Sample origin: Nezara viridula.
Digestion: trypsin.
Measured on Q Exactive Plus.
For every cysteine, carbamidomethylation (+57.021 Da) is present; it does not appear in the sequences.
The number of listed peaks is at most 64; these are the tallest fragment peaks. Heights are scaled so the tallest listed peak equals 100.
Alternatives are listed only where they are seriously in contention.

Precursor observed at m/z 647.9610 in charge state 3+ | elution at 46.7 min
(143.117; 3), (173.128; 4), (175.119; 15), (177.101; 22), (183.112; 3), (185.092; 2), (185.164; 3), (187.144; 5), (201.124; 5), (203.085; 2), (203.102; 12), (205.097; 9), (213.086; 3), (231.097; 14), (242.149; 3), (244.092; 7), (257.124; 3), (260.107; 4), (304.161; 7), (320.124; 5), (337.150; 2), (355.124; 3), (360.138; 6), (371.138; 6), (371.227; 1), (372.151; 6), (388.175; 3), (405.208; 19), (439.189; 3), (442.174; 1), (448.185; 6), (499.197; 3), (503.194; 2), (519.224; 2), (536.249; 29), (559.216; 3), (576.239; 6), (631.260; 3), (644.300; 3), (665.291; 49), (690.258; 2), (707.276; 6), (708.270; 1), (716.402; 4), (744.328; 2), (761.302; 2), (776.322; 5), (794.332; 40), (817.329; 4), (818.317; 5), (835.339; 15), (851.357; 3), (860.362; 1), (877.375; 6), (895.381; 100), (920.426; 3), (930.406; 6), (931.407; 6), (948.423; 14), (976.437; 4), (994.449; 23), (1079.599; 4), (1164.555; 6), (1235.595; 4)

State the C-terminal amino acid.
Arginine, written R.

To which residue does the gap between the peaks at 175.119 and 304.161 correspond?
They sit 129.042 apart, and that matches glutamate (E) (residue mass 129.043).

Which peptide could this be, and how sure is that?
GFDQQMAGLVTEEMTER - 0.99

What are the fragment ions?
173.13 → internal-VT-CO
175.12 → y1
177.10 → a2
183.11 → internal-VT-H2O
201.12 → internal-VT
203.09 → internal-MA
203.10 → internal-TE-CO
205.10 → b2
213.09 → internal-TE-H2O
231.10 → internal-TE
242.15 → internal-AGL
244.09 → internal-DQ
257.12 → internal-QQ
260.11 → internal-QM
304.16 → y2
320.12 → b3
360.14 → internal-TEE
371.23 → internal-GLVT
372.15 → internal-DQQ
405.21 → y3
439.19 → y7-H2O^2
448.19 → b4
503.19 → internal-DQQM
519.22 → y4-NH3
536.25 → y4
559.22 → b5-NH3
576.24 → b5
665.29 → y5
690.26 → b6-NH3
707.28 → b6
776.32 → y6-H2O
794.33 → y6
817.33 → b8-H2O
818.32 → b8-NH3
835.34 → b8
877.38 → y7-H2O
895.38 → y7
920.43 → a9
930.41 → b9-H2O
931.41 → b9-H2O 13C
948.42 → b9
976.44 → y8-H2O
994.45 → y8
1164.56 → y10
1235.60 → y11

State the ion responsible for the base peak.
You are looking at y7 at m/z 895.381, which corresponds to the last 7 residues (TEEMTER), charge 1+.

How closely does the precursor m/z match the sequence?
The mass error is +0.2 ppm, as the calculated m/z is 647.9609.

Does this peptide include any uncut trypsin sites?
The peptide contains none.

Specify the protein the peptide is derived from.
thioredoxin-disulfide reductase (NADPH) (NEZAVI_LOCUS10906, A0A9P0MR66), residues 265 to 281.